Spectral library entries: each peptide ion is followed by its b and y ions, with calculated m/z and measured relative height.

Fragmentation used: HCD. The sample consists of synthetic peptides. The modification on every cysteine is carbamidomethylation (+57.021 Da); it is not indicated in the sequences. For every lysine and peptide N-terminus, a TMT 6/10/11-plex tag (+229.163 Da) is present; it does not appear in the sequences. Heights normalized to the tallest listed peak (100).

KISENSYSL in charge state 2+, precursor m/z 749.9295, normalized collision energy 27
<peaks>
132.102=2 <y1>
219.134=11 <y2>
382.197=3 <y3>
458.797=11 <b4 2+>
515.818=15 <b5 2+>
559.335=50 <b6 2+>
587.428=6 <b1>
640.866=100 <b7 2+>
684.382=86 <b8 2+>
700.512=4 <b2>
787.544=1 <b3>
916.587=2 <b4>
1030.630=2 <b5>
1117.662=3 <b6>
1280.725=3 <b7>
</peaks>

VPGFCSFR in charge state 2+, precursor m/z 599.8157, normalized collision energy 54
<peaks>
175.119=80 <y1>
322.187=16 <y2>
329.239=100 <b1>
409.219=10 <y3>
426.291=5 <b2>
483.313=60 <b3>
569.250=5 <y4>
630.381=9 <b4>
716.318=3 <y5>
773.340=6 <y6>
870.393=8 <y7>
</peaks>

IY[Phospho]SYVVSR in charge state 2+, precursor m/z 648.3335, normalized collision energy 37
<peaks>
175.119=100 <y1>
262.151=48 <y2>
343.254=35 <b1>
361.219=41 <y3>
460.288=16 <y4>
586.284=13 <b2>
623.351=11 <y5>
673.316=33 <b3>
710.383=13 <y6>
836.379=93 <b4>
935.448=81 <b5>
953.413=33 <y7>
1034.516=26 <b6>
</peaks>

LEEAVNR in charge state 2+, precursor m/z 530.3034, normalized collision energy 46
<peaks>
175.119=100 <y1>
289.162=10 <y2>
343.254=23 <b1>
388.230=5 <y3>
459.267=26 <y4>
472.297=36 <b2>
588.310=19 <y5>
601.339=91 <b3>
672.377=52 <b4>
717.353=12 <y6>
771.445=8 <b5>
</peaks>

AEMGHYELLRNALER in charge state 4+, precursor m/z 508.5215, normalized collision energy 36
<peaks>
175.119=18 <y1>
301.207=6 <b1>
304.162=3 <y2>
378.189=20 <b5 2+>
379.717=1 <y6 2+>
417.246=4 <y3>
430.250=32 <b2>
436.259=4 <y7 2+>
459.721=5 <b6 2+>
471.925=18 <y11 3+>
477.254=2 <b10 3+>
488.283=4 <y4>
490.932=3 <y12 3+>
492.801=20 <y8 2+>
515.268=3 <b11 3+>
524.242=14 <b7 2+>
534.612=2 <y13 3+>
538.947=4 <b12 3+>
557.322=44 <y9 2+>
561.290=18 <b3>
580.784=6 <b8 2+>
602.326=8 <y5>
618.312=68 <b4>
619.656=1 <b14 3+>
638.854=100 <y10 2+>
707.383=9 <y11 2+>
735.894=11 <y12 2+>
755.371=5 <b5>
801.414=3 <y13 2+>
865.936=2 <y14 2+>
</peaks>

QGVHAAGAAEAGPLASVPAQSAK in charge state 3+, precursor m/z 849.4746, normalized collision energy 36
<peaks>
326.192=5 <b4 2+>
361.711=7 <b5 2+>
376.276=13 <y1>
397.230=5 <b6 2+>
415.750=7 <y6 2+>
425.740=18 <b7 2+>
447.313=5 <y2>
461.259=29 <b8 2+>
496.777=27 <b9 2+>
514.319=6 <b3>
534.345=13 <y3>
561.299=37 <b10 2+>
596.817=27 <b11 2+>
625.328=40 <b12 2+>
651.378=10 <b4>
662.403=8 <y4>
673.854=16 <b13 2+>
722.415=7 <b5>
730.396=15 <b14 2+>
733.441=5 <y5>
765.915=5 <b15 2+>
793.452=5 <b6>
809.431=2 <b16 2+>
830.493=100 <y6>
850.473=3 <b7>
921.510=10 <b8>
929.562=5 <y7>
992.547=6 <b9>
1016.594=12 <y8>
1087.631=5 <y9>
1121.590=12 <b10>
1192.627=11 <b11>
1249.649=14 <b12>
1297.768=2 <y11>
</peaks>

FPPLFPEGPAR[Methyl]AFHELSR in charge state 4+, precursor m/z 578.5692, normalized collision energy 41
<peaks>
175.119=12 <y1>
262.151=4 <y2>
321.172=2 <y5 2+>
375.235=10 <y3>
377.239=100 <b1>
418.895=1 <y11 3+>
430.225=1 <y7 2+>
474.291=18 <b2>
494.260=3 <y13 3+>
504.278=6 <y4>
571.344=1 <b3>
599.328=5 <y10 2+>
627.839=40 <y11 2+>
641.337=6 <y5>
684.428=39 <b4>
692.360=21 <y12 2+>
740.886=37 <y13 2+>
788.405=5 <y6>
814.421=4 <y14 2+>
831.497=4 <b5>
859.442=9 <y7>
870.963=1 <y15 2+>
</peaks>